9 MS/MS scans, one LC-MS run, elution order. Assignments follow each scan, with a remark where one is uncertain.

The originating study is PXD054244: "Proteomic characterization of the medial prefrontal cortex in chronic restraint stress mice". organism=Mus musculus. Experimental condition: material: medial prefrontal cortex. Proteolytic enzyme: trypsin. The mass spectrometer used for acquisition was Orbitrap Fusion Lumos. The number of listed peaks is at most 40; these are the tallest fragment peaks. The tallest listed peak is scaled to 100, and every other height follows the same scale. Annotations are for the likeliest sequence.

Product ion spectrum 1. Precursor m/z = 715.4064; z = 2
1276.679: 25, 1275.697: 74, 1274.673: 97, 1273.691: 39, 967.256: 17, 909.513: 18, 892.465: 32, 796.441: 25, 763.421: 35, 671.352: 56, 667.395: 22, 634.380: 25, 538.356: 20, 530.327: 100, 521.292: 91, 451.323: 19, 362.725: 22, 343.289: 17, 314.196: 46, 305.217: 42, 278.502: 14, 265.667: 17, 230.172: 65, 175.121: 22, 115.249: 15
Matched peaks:
- 521.292: b2
- 305.217: whole tag
- 763.421: b4
- 892.465: b5
- 634.380: b3
- 796.441: y4
- 667.395: y3
- 538.356: y2
- 451.323: y1
Top candidate: [TMTpro]-TDIEESK[TMTpro] [0.99]
Modified residues: a TMTpro tag on the N-terminus and a TMTpro tag on K7
Calculated mass: 1428.7957 Da
Bonds covered: 5 of 6
Source protein: Homer protein homolog 2 (Homer2, Q9QWW1)
Neutral mass: 1428.798 Da

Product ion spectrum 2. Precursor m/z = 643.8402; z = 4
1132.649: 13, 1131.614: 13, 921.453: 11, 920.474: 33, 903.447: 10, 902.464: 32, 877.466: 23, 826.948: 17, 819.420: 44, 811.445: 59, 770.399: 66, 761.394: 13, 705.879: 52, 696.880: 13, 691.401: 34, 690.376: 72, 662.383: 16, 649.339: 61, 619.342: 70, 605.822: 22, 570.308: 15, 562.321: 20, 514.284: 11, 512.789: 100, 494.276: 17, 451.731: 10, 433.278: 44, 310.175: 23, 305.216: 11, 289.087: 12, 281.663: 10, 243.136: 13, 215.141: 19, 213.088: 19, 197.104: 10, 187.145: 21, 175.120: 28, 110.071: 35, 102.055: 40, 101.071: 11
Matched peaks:
- 512.789: y9 2+
- 690.376: b4
- 619.342: b3
- 770.399: y14 2+
- 649.339: y12 2+
- 811.445: y7
- 705.879: y13 2+
- 433.278: b1
- 819.420: b5
- 102.055: imm. E
- 110.071: imm. H
- 920.474: b6
- 902.464: b6-H2O
- 175.120: y1
- 877.466: y16 2+
- 605.822: y11 2+
- 187.145: internal TL-CO
- 562.321: b2
- 215.141: internal TL
- 826.948: y15 2+
- 662.383: a4
- 570.308: y10 2+
- 696.880: y13-H2O 2+
- 243.136: internal LE
- 761.394: y14-H2O 2+
- 921.453: b15-NH3 2+
- 514.284: y4
- 101.071: imm. Q
- 305.216: whole tag
- 903.447: b6-NH3
Top candidate: [TMTpro]-QEGAETLELSADGRPVTTHTR [0.99]
Modified residues: a TMTpro tag on the N-terminus
Calculated mass: 2571.3213 Da
Bonds covered: 15 of 20
Source protein: Vesicular glutamate transporter 1 (Slc17a7, Q3TXX4)
Neutral mass: 2571.332 Da

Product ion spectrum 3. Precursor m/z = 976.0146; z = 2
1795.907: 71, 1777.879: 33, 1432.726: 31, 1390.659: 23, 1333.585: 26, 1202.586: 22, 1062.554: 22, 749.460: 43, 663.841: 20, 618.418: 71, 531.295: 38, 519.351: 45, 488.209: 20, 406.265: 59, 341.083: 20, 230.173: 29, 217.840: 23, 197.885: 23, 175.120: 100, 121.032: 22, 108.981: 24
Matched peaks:
- 175.120: y1
- 618.418: b3
- 406.265: b1
- 519.351: b2
- 749.460: b4
- 531.295: y4
Top candidate: [TMTpro]-TLVMLDEQGEQLDR [0.90]
Modified residues: a TMTpro tag on the N-terminus
Calculated mass: 1950.0053 Da
Bonds covered: 6 of 13
Source protein: Isoform 2 of Synaptosomal-associated protein 25 (Snap25, P60879-2)
Neutral mass: 1950.015 Da

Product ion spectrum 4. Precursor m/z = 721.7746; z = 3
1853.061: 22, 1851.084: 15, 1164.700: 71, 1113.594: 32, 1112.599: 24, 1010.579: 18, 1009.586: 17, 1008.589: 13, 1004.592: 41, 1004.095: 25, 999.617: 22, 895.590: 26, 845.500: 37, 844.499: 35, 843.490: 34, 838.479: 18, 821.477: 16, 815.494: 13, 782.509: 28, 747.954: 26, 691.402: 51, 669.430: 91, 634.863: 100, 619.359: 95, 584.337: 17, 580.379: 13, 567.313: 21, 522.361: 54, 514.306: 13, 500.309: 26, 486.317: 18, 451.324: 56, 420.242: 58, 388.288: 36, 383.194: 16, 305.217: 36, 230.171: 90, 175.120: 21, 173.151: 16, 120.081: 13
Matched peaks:
- 634.863: b6 2+
- 669.430: y3
- 1164.700: y8
- 420.242: b1
- 451.324: y1
- 522.361: y2
- 691.402: b7 2+
- 305.217: whole tag
- 782.509: y4
- 500.309: b3 2+
- 747.954: b8 2+
- 895.590: y5
- 999.617: b3
- 567.313: b2
- 821.477: b9 2+
- 383.194: internal PGDL
- 580.379: internal FK[TMTpro]
- 120.081: imm. F
Top candidate: [TMTpro]-DFK[TMTpro]PGDLIFAK[TMTpro] [0.99]
Modified residues: a TMTpro tag on the N-terminus, a TMTpro tag on K3 and a TMTpro tag on K11
Calculated mass: 2162.2921 Da
Bonds covered: 8 of 10
Source protein: PC4 and SFRS1-interacting protein (Psip1, Q99JF8)
Neutral mass: 2162.302 Da

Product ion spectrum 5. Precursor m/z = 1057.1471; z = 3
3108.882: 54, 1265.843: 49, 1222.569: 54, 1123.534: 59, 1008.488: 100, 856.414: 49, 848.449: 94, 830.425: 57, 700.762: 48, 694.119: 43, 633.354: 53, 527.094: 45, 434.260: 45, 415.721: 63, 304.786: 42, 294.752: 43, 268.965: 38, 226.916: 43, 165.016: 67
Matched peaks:
- 1008.488: b6
- 848.449: b5
- 830.425: b5-H2O
- 633.354: b3
- 434.260: b1
Top candidate: [TMTpro]-EAQNTC[Carbamidomethyl]AM[Oxidation]LTTFNEVDM[Oxidation]SNIQEMR [0.25] or [TMTpro]-EAQNTC[Carbamidomethyl]AMLTTFNEVDM[Oxidation]SNIQEM[Oxidation]R [0.20] or [TMTpro]-EAQNTC[Carbamidomethyl]AM[Oxidation]LTTFNEVDMSNIQEM[Oxidation]R [0.15]
The peaks do not settle the modification site.
Neutral mass: 3168.419 Da

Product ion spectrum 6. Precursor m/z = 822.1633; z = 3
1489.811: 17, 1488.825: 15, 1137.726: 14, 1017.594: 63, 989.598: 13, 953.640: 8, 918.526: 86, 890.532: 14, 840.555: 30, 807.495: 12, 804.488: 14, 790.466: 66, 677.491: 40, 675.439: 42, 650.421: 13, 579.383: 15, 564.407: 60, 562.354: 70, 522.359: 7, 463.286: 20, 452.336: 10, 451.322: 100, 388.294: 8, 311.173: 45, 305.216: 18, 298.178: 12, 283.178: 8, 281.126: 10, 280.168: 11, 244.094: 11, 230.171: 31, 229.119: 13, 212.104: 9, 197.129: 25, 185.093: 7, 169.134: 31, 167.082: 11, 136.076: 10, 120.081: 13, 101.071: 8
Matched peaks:
- 451.322: y1
- 918.526: b6
- 562.354: b3
- 790.466: b5
- 1017.594: b7
- 564.407: y2
- 311.173: internal PVN
- 675.439: b4
- 677.491: y3
- 169.134: internal VP-CO
- 840.555: y4
- 197.129: internal VP
- 463.286: b2
- 305.216: whole tag
- 1137.726: y7
- 890.532: a6
- 989.598: a7
- 229.119: internal LD
- 298.178: internal PSL
- 167.082: internal PS-H2O
- 280.168: internal PSL-H2O
- 244.094: internal DQ
- 136.076: imm. Y
- 212.104: internal NP
- 101.071: imm. Q
- 953.640: y5
- 185.093: internal PS
Top candidate: [TMTpro]-GTVLDQVPVNPSLYLIK[TMTpro] [0.99]
Modified residues: a TMTpro tag on the N-terminus and a TMTpro tag on K17
Calculated mass: 2463.4598 Da
Bonds covered: 12 of 16
Source protein: Spindlin-1 (Spin1, Q61142)
Neutral mass: 2463.468 Da

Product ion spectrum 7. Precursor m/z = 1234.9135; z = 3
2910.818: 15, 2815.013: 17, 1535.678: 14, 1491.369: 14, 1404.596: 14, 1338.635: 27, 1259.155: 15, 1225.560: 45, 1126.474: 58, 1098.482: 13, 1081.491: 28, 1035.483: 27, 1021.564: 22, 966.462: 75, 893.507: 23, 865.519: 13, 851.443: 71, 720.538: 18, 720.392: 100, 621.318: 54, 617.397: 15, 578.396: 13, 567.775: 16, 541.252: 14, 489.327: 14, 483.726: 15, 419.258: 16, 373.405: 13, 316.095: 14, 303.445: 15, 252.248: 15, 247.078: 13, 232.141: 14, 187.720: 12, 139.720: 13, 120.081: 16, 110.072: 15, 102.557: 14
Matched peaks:
- 720.392: b4
- 966.462: b6
- 851.443: y7
- 1126.474: b7
- 621.318: b3
- 1225.560: b8
- 1081.491: y9
- 1338.635: b9
- 120.081: imm. F
- 419.258: b1
- 483.726: y8 2+
- 110.072: imm. H
- 232.141: y2
- 541.252: y9 2+
Top candidate: [TMTpro]-NSDVMDC[Carbamidomethyl]VILDDGGFLLMANHDDYTNQIGR [0.90]
Modified residues: a TMTpro tag on the N-terminus and carbamidomethylation on C7
Calculated mass: 3701.7085 Da
Bonds covered: 11 of 29
Source protein: Voltage-dependent calcium channel subunit alpha-2/delta-1 (Cacna2d1, O08532)
Neutral mass: 3701.719 Da

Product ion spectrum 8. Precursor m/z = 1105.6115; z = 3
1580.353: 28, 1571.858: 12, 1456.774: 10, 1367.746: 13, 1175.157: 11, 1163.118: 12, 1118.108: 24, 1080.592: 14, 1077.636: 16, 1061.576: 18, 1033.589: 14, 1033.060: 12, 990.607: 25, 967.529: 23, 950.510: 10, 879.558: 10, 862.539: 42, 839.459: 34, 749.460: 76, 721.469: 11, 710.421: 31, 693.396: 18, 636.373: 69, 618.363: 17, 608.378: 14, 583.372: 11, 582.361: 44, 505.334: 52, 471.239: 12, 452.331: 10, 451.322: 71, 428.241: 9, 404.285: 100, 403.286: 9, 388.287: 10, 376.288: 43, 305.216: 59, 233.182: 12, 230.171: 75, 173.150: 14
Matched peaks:
- 404.285: b1
- 749.460: b4
- 451.322: y1
- 636.373: b3
- 305.216: whole tag
- 505.334: b2
- 582.361: y2
- 376.288: a1
- 862.539: b5
- 839.459: y4
- 710.421: y3
- 990.607: b6
- 1118.108: b17 2+
- 967.529: y5
- 1061.576: b16 2+
- 693.396: y3-NH3
- 618.363: b3-H2O
- 1077.636: b7
- 608.378: a3
- 1080.592: y6
- 1033.060: b15 2+
- 1163.118: y17 2+
- 721.469: a4
- 950.510: y5-NH3
Top candidate: [TMTpro]-VTMILQSPSFREELEGLIQEQMK[TMTpro] [0.99]
Modified residues: a TMTpro tag on the N-terminus and a TMTpro tag on K23
Calculated mass: 3313.7911 Da
Bonds covered: 15 of 22
Source protein: Beta-adducin (Add2, Q9QYB8)
Neutral mass: 3313.813 Da

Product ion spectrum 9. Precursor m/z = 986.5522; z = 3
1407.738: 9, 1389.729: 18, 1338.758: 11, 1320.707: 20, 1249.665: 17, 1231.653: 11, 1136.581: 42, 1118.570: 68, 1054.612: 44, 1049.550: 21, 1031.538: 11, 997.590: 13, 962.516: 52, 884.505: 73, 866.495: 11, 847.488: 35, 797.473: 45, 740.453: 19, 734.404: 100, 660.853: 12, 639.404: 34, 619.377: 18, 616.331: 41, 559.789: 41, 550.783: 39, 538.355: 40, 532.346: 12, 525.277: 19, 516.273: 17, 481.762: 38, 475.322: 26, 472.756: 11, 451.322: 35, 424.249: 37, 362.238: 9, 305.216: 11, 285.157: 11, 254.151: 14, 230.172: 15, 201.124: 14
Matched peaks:
- 734.404: b5
- 884.505: y6
- 1118.570: b9-H2O
- 962.516: b7
- 797.473: y5
- 1054.612: y8
- 1136.581: b9
- 538.355: y2
- 847.488: b6
- 451.322: y1
- 639.404: y3
- 475.322: b2
- 1049.550: b8
- 1320.707: b11
- 740.453: y4
- 1389.729: b12-H2O
- 619.377: b4
- 1249.665: b10
- 201.124: internal SL
- 997.590: y7
- 532.346: b3
- 866.495: y6-H2O
- 305.216: whole tag
- 1231.653: b10-H2O
- 1031.538: b8-H2O
- 1338.758: y11
- 285.157: internal GNL
- 1407.738: b12
- 362.238: b1
Top candidate: [TMTpro]-GLGSDLDSSLASLVGNLGISGTTSK[TMTpro] [0.99]
Modified residues: a TMTpro tag on the N-terminus and a TMTpro tag on K25
Calculated mass: 2956.6214 Da
Bonds covered: 21 of 24
Source protein: Clathrin coat assembly protein AP180 (Snap91, Q61548)
Neutral mass: 2956.635 Da